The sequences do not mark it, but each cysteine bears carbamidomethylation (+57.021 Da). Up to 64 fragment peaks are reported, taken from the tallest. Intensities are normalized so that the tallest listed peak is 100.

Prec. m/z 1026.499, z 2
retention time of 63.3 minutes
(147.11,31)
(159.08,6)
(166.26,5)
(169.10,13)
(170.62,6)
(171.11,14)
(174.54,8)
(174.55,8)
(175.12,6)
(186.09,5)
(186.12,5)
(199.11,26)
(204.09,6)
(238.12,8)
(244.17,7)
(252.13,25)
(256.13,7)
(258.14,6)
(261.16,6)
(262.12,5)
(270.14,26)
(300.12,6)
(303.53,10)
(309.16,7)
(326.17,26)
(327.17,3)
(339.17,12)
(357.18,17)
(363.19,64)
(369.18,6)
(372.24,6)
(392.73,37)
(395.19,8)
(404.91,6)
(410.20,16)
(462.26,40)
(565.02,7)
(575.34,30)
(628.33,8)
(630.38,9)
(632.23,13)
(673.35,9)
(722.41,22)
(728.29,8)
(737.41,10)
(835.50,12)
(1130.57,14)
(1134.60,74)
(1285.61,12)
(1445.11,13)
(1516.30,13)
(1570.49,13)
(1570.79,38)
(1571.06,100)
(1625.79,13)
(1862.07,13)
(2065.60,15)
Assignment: TPASANFDNPDSLFLVSEK - near certain
Modified residues: none; Chemical formula: C91H138N22O32; Theoretical neutral mass: 2050.9848 Da; Bonds covered: 10 of 18; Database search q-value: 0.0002; Taxon: Schistosoma mansoni; Precursor neutral mass: 2050.983 Da; Order not fixed by the main ion series: T1-P2, A5-N9, P10-S12, S17-E18
Explained peaks:
y1: 147.11
int(AS): 159.08
int(PA): 169.10
a2: 171.11
int(AN): 186.09
b2: 199.11
int(PAS-H2O): 238.12
b3-H2O: 252.13
int(PAS): 256.13
y2-H2O: 258.14
int(LF): 261.16
int(NF): 262.12
b3: 270.14
int(PDS): 300.12
int(PASA): 327.17
b4-H2O: 339.17
b4: 357.18
y3: 363.19
b5-H2O: 410.20
y4: 462.26
y5: 575.34
int(PDSLFL): 673.35
y6: 722.41
y7: 835.50
y10: 1134.60

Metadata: The sample was obtained from Schistosoma mansoni. Sample conditions: material: esophageal fragment; time: adult, 45 days after mouse infection. The peptides result from digestion with trypsin.